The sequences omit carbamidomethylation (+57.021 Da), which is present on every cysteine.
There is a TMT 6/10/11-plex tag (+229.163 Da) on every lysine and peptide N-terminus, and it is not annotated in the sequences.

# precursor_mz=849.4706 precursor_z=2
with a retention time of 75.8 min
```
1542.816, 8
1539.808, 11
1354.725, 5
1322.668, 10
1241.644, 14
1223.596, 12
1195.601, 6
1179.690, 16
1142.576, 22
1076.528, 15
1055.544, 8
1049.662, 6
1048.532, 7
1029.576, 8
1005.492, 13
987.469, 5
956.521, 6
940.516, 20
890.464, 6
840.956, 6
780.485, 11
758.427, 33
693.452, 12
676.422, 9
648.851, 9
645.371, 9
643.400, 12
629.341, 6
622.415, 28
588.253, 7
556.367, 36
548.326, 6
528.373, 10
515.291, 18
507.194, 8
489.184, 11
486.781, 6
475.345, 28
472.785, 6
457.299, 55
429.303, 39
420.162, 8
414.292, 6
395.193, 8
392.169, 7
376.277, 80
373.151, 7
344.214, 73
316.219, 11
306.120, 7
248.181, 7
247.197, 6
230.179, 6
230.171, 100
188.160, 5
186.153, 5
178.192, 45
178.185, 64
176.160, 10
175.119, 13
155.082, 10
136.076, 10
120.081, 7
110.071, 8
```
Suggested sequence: NIVSDCSAFVK
Assignment confidence: high, 99%
Lower-ranked matches: nothing close
Calculated mass: 1696.9224 Da | Mass error: +2.5 ppm | Share of listed intensity explained: 64% | Backbone bonds with an ion: 10 of 10 | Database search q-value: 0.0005 | From protein: Long-chain-fatty-acid--CoA ligase 1 (ACSL1, P33121) | Position in protein: 292-302 | Species: Homo sapiens | Precursor neutral mass: 1696.927 Da | Stretches of unproven order: none
Fragment matches: 376.28 y1, 475.35 y2, 622.42 y3, 693.45 y4, 780.49 y5, 940.52 y6, 1055.54 y7, 1142.58 y8, 1241.64 y9, 1354.73 y10, 344.21 b1, 457.30 b2, 556.37 b3, 643.40 b4, 758.43 b5, 1005.49 b7, 1076.53 b8, 1223.60 b9, 1322.67 b10, 676.42 y4-NH3, 316.22 a1, 429.30 a2, 528.37 a3, 1048.53 a8, 1195.60 a9, 840.96 prec-NH3(2+), 120.08 immonium F, 230.17 tag ion

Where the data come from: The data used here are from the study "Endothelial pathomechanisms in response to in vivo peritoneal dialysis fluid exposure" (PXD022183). Organism(s): Homo sapiens. Protein cleavage by trypsin. The measurements used Q Exactive as the mass spectrometer and HCD for fragmentation.